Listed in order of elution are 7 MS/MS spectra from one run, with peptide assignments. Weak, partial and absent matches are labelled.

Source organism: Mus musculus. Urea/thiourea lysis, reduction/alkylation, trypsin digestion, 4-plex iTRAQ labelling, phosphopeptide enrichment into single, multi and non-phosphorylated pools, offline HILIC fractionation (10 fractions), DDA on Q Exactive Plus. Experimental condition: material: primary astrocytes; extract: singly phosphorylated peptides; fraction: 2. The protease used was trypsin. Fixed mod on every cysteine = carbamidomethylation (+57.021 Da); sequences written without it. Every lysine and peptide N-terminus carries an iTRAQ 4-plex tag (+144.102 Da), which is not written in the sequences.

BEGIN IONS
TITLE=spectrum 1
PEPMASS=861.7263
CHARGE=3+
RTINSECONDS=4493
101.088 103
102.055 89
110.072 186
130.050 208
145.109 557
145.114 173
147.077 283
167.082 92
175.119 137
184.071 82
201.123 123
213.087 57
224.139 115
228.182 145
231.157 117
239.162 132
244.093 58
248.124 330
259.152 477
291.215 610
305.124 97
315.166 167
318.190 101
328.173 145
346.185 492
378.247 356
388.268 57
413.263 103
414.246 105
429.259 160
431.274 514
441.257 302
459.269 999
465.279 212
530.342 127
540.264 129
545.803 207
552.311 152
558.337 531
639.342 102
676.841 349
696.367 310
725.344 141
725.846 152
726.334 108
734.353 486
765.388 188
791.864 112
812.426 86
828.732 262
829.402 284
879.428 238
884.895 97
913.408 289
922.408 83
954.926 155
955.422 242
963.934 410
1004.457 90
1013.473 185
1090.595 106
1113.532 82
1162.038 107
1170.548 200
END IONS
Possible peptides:
* NSLVTGGEDDRMSVNS[Phospho]GSSSSK as its M+1 isotope, probability 0.98
Chemical formula: C93[13C]6H169N30[15N]2O44PS | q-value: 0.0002 | Protein match: Cohesin subunit SA-1 (Stag1, Q9D3E6)
Peak labels:
m/z 459.269: b_3
m/z 291.215: y_1
m/z 145.109: cleaved tag
m/z 558.337: b_4
m/z 431.274: a_3
m/z 346.185: b_2
m/z 734.353: y_13-H3PO4^2
m/z 259.152: b_1
m/z 963.934: y_18-H3PO4^2
m/z 378.247: y_2
m/z 676.841: y_12-H3PO4^2
m/z 696.367: y_6
m/z 441.257: b_3-H2O
m/z 913.408: y_17-H3PO4^2
m/z 828.732: p-H3PO4^3
m/z 879.428: y_8-H3PO4
m/z 465.279: y_3
m/z 765.388: y_7-H3PO4
m/z 1013.473: y_19-H3PO4^2
m/z 315.166: int. VTGG
m/z 552.311: y_4
m/z 328.173: b_2-H2O
m/z 530.342: a_4
m/z 201.123: int. SL
m/z 231.157: a_1
m/z 224.139: y_3-H2O^2
m/z 791.864: y_14-H3PO4^2
m/z 639.342: y_5
m/z 318.190: a_2
m/z 884.895: y_16-H3PO4^2
m/z 102.055: imm E
m/z 1113.532: y_21-H3PO4^2
m/z 244.093: int. GGE

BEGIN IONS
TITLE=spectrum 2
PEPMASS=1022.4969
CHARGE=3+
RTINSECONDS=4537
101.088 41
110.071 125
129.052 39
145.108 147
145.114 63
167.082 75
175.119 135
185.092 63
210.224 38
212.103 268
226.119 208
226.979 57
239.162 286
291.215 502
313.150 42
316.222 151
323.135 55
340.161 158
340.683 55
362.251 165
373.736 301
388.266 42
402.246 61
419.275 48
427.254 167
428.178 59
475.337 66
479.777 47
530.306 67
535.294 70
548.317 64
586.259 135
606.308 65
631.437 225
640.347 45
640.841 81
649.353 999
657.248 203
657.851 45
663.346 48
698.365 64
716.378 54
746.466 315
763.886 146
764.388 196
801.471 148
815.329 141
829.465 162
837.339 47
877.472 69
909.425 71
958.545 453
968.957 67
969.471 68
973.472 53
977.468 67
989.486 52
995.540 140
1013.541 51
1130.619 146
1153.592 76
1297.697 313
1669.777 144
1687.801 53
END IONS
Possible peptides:
* RGS[Phospho]TTSIPSPQSDGGDPNQPDDRLAK as its M+1 isotope, probability 0.55
* RGST[Phospho]TSIPSPQSDGGDPNQPDDRLAK as its M+1 isotope, probability 0.15
* RGSTT[Phospho]SIPSPQSDGGDPNQPDDRLAK as its M+1 isotope, probability 0.15
* RGSTTS[Phospho]IPSPQSDGGDPNQPDDRLAK as its M+1 isotope, probability 0.10
The site of the modification is ambiguous.
Protein match: Nucleotidyltransferase MB21D2 (Mb21d2, Q8C525)
Peak labels (best match):
m/z 649.353: y_10^2
m/z 291.215: y_1
m/z 958.545: y_7
m/z 746.466: y_5
m/z 1297.697: y_10
m/z 373.736: y_5^2
m/z 212.103: int. PN
m/z 631.437: y_4
m/z 226.119: int. PQ
m/z 764.388: y_13^2 isotope
m/z 427.254: b_3-H3PO4
m/z 362.251: y_2
m/z 829.465: b_7-H3PO4
m/z 340.161: int. PNQ
m/z 316.222: y_4^2
m/z 145.108: cleaved tag
m/z 763.886: y_13^2
m/z 1669.777: b_16-H3PO4
m/z 640.841: y_10-NH3^2
m/z 167.082: int. PS-H2O
m/z 909.425: b_7-H2O
m/z 535.294: y_8-NH3^2
m/z 977.468: y_17^2
m/z 968.957: y_17-NH3^2
m/z 475.337: y_3
m/z 185.092: int. PS
m/z 428.178: int. PQSD
m/z 716.378: b_6-H3PO4
m/z 1013.541: b_9-H3PO4
m/z 663.346: b_12-H3PO4^2
m/z 479.777: y_7^2
m/z 640.347: y_10-H2O^2
m/z 313.150: int. SPQ

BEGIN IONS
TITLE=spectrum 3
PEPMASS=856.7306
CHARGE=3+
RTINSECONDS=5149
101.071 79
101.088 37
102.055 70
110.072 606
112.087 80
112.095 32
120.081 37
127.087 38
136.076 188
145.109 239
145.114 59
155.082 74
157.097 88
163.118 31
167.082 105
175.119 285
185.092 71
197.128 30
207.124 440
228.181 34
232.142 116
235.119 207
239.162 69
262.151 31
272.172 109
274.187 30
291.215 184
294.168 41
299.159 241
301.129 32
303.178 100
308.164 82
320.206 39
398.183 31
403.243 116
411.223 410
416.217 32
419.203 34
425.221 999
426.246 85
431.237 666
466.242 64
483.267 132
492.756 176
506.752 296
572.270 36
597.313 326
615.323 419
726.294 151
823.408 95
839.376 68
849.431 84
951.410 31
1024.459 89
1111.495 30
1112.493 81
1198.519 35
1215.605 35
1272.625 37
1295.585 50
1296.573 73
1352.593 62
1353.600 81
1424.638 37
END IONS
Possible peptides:
* SAQPSPHYMAGPSSGQIY[Phospho]GPGPR as its M+2 isotope, probability 0.99
Chemical formula: C106[13C]3H165N31[15N]O36PS | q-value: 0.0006 | Protein match: Lipoma-preferred partner homolog (Lpp, Q8BFW7)
Peak labels:
m/z 425.221: b_7^2
m/z 431.237: b_3
m/z 110.072: imm H
m/z 207.124: int. PH-CO
m/z 615.323: b_5
m/z 597.313: b_5-H2O
m/z 506.752: b_8^2
m/z 175.119: y_1
m/z 145.109: cleaved tag
m/z 235.119: int. PH
m/z 136.076: imm Y
m/z 726.294: y_6
m/z 483.267: y_5
m/z 232.142: b_1
m/z 403.243: a_3
m/z 272.172: y_2
m/z 167.082: int. PS-H2O
m/z 303.178: b_2
m/z 823.408: p-H3PO4^3
m/z 1024.459: y_9
m/z 157.097: int. PS-CO
m/z 426.246: y_4
m/z 849.431: b_7
m/z 1112.493: y_10 isotope
m/z 1353.600: y_13 isotope
m/z 112.087: imm R-NH3
m/z 101.071: imm Q
m/z 155.082: int. GP
m/z 185.092: int. PS
m/z 839.376: y_7
m/z 466.242: y_5-NH3
m/z 1352.593: y_13
m/z 1295.585: y_12
m/z 127.087: int. GP-CO
m/z 572.270: b_9^2
m/z 1198.519: y_11
m/z 419.203: int. PSPH
m/z 416.217: b_7-H2O^2
m/z 301.129: int. HY
m/z 398.183: int. PHY
m/z 1111.495: y_10

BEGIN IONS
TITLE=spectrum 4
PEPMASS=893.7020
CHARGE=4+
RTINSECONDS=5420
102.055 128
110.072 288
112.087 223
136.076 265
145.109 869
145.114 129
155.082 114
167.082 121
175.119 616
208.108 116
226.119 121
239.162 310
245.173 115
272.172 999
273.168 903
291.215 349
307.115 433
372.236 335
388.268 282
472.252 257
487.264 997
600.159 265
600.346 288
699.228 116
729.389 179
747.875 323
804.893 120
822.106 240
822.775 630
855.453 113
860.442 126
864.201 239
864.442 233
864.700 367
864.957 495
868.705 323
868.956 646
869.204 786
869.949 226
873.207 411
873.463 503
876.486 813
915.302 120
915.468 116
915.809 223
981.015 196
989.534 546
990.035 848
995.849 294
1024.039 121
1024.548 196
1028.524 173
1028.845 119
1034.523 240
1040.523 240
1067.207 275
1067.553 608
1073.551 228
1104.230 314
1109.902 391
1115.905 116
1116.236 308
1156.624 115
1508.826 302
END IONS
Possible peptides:
* QVDLESNPQNRS[Phospho]PESRPGVVYSNTKFPR as its M+2 isotope, probability 0.80
* QVDLES[Phospho]NPQNRSPESRPGVVYSNTKFPR as its M+2 isotope, probability 0.05
The site of the modification is ambiguous.
Protein match: Probable helicase with zinc finger domain (Helz, Q6DFV5)
Peak labels (best match):
m/z 272.172: y_2
m/z 487.264: b_3
m/z 273.168: b_1
m/z 145.109: cleaved tag
m/z 990.035: y_16^2 isotope
m/z 876.486: y_14^2
m/z 869.204: p-H3PO4^4 2nd isotope
m/z 868.956: p-H3PO4^4 isotope
m/z 175.119: y_1
m/z 989.534: y_16^2
m/z 372.236: b_2
m/z 868.705: p-H3PO4^4
m/z 747.875: b_12-H3PO4^2
m/z 1508.826: y_12
m/z 600.346: b_4
m/z 136.076: imm Y
m/z 112.087: imm R-NH3
m/z 981.015: y_16-NH3^2
m/z 1024.548: y_17-H3PO4^2 isotope
m/z 729.389: b_5
m/z 102.055: imm E
m/z 1024.039: y_17-H3PO4^2
m/z 245.173: a_1
m/z 1156.624: y_8

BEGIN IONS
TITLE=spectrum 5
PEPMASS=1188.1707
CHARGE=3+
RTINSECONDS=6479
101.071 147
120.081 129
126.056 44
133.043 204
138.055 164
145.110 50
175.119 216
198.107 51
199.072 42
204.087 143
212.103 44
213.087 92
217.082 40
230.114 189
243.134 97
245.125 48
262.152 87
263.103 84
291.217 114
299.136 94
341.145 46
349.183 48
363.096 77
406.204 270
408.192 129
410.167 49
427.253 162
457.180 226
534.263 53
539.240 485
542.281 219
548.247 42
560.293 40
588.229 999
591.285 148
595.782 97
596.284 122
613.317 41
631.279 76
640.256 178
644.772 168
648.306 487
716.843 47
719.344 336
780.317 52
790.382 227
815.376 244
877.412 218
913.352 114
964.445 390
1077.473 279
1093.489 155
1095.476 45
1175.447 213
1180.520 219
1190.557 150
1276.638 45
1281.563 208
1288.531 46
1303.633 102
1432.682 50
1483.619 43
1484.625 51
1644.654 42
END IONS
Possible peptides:
* RGS[Phospho]DASDFDLLETQSACSDTSESSAAGGQGSSR as its M+2 isotope, probability 0.95
Chemical formula: C133[13C]3H219N43[15N]O64PS | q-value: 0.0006 | Protein match: Microtubule-actin cross-linking factor 1, isoforms 6/7 (Macf1, Q69ZZ9)
Peak labels:
m/z 588.229: b_9^2
m/z 648.306: y_7
m/z 539.240: b_9-H3PO4^2
m/z 964.445: y_11
m/z 719.344: y_8
m/z 1077.473: b_9-H3PO4
m/z 406.204: y_4
m/z 815.376: b_7-H3PO4
m/z 790.382: y_9
m/z 457.180: b_7^2
m/z 542.281: b_4-H3PO4
m/z 1180.520: y_13
m/z 877.412: y_10
m/z 175.119: y_1
m/z 1175.447: b_9
m/z 1281.563: y_14
m/z 133.043: imm C(cam)
m/z 230.114: int. TQ
m/z 640.256: b_4
m/z 644.772: b_10^2
m/z 427.253: b_3-H3PO4
m/z 1093.489: y_12
m/z 1190.557: b_10-H3PO4
m/z 591.285: y_6
m/z 101.071: imm Q
m/z 408.192: b_7-H3PO4^2
m/z 120.081: imm F
m/z 596.284: b_10-H3PO4^2 isotope
m/z 913.352: b_7
m/z 1303.633: b_11-H3PO4
m/z 595.782: b_10-H3PO4^2
m/z 243.134: int. LE
m/z 262.152: y_2
m/z 263.103: int. DF
m/z 363.096: int. CSD
m/z 631.279: y_7-NH3
m/z 534.263: y_5
m/z 780.317: b_6-H2O
m/z 1484.625: y_16 isotope
m/z 145.110: cleaved tag
m/z 1432.682: b_12-H3PO4
m/z 245.125: y_2-NH3
m/z 349.183: y_3
m/z 716.843: b_12-H3PO4^2
m/z 1288.531: b_10
m/z 212.103: int. TQ-H2O
m/z 1483.619: y_16
m/z 199.072: int. DT-H2O
m/z 613.317: b_5-H3PO4
m/z 217.082: int. DT

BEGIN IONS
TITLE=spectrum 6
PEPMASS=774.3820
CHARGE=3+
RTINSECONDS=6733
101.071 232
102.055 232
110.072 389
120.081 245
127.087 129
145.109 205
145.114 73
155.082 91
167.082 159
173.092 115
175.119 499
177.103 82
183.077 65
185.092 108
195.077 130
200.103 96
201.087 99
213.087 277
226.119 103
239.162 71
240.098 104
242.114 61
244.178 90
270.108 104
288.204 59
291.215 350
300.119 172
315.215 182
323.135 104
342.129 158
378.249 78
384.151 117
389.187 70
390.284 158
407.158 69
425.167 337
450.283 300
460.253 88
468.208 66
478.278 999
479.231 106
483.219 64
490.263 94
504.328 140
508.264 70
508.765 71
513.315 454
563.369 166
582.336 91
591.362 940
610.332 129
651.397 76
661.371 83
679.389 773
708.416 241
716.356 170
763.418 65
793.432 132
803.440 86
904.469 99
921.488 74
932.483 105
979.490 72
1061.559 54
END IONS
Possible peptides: unassigned

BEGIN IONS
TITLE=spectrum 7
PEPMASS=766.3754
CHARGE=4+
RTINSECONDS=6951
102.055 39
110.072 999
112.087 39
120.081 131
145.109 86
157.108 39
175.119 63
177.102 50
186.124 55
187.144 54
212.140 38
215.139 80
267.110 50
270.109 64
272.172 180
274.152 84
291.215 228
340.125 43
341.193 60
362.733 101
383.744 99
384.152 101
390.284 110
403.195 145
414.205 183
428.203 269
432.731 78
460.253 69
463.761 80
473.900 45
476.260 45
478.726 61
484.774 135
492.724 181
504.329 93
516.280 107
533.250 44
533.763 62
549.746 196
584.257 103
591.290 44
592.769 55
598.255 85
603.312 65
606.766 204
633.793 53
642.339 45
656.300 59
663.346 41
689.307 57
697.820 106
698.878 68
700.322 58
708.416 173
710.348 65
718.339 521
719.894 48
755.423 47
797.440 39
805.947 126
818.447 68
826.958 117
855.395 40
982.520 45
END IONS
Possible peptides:
* EEISDHENNVTILLEDSDLRRS[Phospho]PR as its M+1 isotope, probability 0.99
Chemical formula: C121[13C]3H206N38[15N]O49P | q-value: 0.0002 | Protein match: Transcriptional regulator ATRX (Atrx, Q61687)
Peak labels:
m/z 110.072: imm H
m/z 718.339: b_5
m/z 428.203: b_6^2
m/z 606.766: b_9^2
m/z 549.746: b_8^2
m/z 492.724: b_7^2
m/z 272.172: y_2
m/z 403.195: b_2
m/z 484.774: y_8-H3PO4^2
m/z 826.958: y_14-H3PO4^2
m/z 516.280: b_3
m/z 697.820: b_11-H2O^2
m/z 383.744: y_6-H3PO4^2
m/z 145.109: cleaved tag
m/z 598.255: b_9-NH3^2
m/z 274.152: b_1
m/z 215.139: int. TI
m/z 432.731: y_6^2
m/z 603.312: b_4
m/z 175.119: y_1
m/z 533.763: y_8^2
m/z 341.193: y_3-H3PO4
m/z 656.300: b_10^2
m/z 700.322: b_5-H2O
m/z 187.144: int. TI-CO
m/z 267.110: int. HE
m/z 719.894: y_12-H3PO4^2
m/z 340.125: int. SDH
m/z 663.346: y_11-H3PO4^2
m/z 855.395: b_6
m/z 102.055: imm E
m/z 112.087: imm R-NH3
m/z 157.108: y_1-H2O